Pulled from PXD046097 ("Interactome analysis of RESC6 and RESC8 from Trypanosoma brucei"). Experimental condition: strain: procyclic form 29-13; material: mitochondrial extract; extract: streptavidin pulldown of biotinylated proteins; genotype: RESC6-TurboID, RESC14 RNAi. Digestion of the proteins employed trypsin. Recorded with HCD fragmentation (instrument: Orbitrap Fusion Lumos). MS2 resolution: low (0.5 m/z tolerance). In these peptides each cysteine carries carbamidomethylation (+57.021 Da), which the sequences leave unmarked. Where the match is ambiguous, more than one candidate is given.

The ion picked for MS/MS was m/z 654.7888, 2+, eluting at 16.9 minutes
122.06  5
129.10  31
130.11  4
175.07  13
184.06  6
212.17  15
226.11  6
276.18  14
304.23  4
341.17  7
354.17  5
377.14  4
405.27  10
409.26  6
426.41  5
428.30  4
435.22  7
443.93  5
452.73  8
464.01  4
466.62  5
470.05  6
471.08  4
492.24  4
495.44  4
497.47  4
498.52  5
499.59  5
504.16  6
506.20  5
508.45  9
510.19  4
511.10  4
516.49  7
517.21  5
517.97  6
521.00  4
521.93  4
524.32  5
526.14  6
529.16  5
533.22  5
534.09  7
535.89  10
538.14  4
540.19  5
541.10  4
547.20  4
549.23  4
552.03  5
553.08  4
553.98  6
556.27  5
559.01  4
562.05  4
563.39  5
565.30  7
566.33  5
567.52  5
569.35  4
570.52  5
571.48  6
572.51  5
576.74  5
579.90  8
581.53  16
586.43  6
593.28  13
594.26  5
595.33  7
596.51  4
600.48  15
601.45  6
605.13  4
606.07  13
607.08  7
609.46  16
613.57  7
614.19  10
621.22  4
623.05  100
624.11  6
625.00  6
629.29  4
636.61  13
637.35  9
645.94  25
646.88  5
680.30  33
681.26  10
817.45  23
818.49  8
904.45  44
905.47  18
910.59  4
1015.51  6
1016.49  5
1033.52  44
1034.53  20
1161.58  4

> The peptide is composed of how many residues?
The peptide has 11 residues.

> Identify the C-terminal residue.
R = arginine.

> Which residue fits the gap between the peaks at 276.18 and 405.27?
The match is glutamate (E): gap 129.09, residue mass 129.04.

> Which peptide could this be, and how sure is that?
M[Oxidation]KESHSSAMER
Chance of being right: 99%

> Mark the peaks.
y1+: 175.07
y2+: 304.23
y3+: 435.22
y4+: 506.20
y5+: 593.28
y6+: 680.30
y7+: 817.45
y8+: 904.45
y9+: 1033.52
y10+: 1161.58
y10++: 581.53
b2+: 276.18
b3+: 405.27
b4+: 492.24
b5+: 629.29
y9-H2O+: 1015.51
y9-H2O++: 508.45
a3+: 377.14
p-H2O++: 645.94
y5+ 13C: 594.26
y6+ 13C: 681.26
y7+ 13C: 818.49
y8+ 13C: 905.47
y9+ 13C: 1034.53